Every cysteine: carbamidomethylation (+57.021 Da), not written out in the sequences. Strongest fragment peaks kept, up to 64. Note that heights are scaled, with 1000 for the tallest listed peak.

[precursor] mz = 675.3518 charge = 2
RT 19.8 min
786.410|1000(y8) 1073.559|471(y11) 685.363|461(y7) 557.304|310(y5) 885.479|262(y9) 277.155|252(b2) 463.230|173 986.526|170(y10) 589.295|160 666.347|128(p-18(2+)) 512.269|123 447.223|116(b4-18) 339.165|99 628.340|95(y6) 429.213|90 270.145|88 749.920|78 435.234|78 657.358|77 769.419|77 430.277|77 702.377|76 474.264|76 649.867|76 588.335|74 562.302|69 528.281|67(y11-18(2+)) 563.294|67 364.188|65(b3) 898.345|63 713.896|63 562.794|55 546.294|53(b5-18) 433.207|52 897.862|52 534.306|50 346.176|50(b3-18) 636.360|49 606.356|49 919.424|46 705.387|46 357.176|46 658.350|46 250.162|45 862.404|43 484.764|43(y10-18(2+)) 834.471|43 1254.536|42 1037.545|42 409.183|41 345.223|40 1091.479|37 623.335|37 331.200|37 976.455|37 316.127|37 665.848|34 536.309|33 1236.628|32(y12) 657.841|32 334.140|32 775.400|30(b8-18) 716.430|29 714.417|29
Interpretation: LYSTVTGAPIDGR - 0.90
Mods: none; Mass error: -7.1 ppm; Matched intensity: 56%; Cleavages seen: 8 of 12; Cleavage: one end was not made by the enzyme; Order not shown by the fragments: P9-R13

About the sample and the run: The origin of the sample is Myxococcus xanthus DK 1622. Sample details: strain: DK1622 background; material: cells. The proteins were cleaved with trypsin. Recorded with HCD fragmentation (instrument: Orbitrap Exploris 480).